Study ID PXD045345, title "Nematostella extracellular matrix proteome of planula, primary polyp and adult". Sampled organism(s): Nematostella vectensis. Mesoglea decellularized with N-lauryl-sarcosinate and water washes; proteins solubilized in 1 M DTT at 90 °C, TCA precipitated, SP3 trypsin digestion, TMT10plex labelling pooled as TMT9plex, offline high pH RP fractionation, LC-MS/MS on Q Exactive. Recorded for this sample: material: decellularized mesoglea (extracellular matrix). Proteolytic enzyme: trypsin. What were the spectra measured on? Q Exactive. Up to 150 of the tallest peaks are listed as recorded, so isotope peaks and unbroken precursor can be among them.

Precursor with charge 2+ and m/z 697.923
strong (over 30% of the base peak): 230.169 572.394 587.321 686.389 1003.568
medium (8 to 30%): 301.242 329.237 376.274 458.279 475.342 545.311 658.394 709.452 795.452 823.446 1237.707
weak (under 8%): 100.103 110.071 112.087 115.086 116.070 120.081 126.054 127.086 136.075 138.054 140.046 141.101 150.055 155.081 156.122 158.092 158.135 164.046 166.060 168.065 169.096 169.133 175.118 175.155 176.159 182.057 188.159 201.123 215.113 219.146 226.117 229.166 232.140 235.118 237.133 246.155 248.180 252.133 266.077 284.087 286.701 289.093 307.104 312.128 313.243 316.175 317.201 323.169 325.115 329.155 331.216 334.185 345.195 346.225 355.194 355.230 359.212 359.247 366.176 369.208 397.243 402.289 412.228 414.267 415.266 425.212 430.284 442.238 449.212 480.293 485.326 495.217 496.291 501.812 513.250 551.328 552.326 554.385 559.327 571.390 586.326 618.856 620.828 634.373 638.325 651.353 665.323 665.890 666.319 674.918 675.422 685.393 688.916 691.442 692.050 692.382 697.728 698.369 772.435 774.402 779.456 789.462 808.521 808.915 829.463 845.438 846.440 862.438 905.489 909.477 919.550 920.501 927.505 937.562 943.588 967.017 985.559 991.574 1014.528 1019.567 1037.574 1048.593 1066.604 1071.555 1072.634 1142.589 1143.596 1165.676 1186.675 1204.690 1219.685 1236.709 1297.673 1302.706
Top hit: [TMT6plex]-VEEVHPVK[TMT6plex], confident
Elemental formula: C58[13C]8H109N13[15N]2O17
Share of listed intensity explained: 55%
From protein: Calponin-homology (CH) domain-containing protein (NEMVEDRAFT_v1g239614, A7RNL3)
Position in protein: 2513-2520
Residues whose order the peaks leave open: none
Fragment ions:
572.394 → y(3)+
230.169 → tag ion
686.389 → b(4)+
587.321 → b(3)+
376.274 → y(1)+
823.446 → b(5)+
709.452 → y(4)+
329.237 → b(1)+
458.279 → b(2)+
795.452 → a(5)+
658.394 → a(4)+
301.242 → a(1)+
475.342 → y(2)+
110.071 → immonium H
1066.604 → y(7)+
559.327 → a(3)+
691.442 → y(4)-H2O+
808.521 → y(5)+
1019.567 → b(7)+
937.562 → y(6)+
430.284 → a(2)+
688.916 → parent-H2O++
412.228 → b(5)++
991.574 → a(7)+
920.501 → b(6)+
355.230 → y(4)++
235.118 → HP internal
495.217 → EEVH internal
1048.593 → y(7)-H2O+
237.133 → VH internal
554.385 → y(3)-H2O+
366.176 → EVH internal
334.185 → VHP internal
359.247 → y(1)-NH3+
919.550 → y(6)-H2O+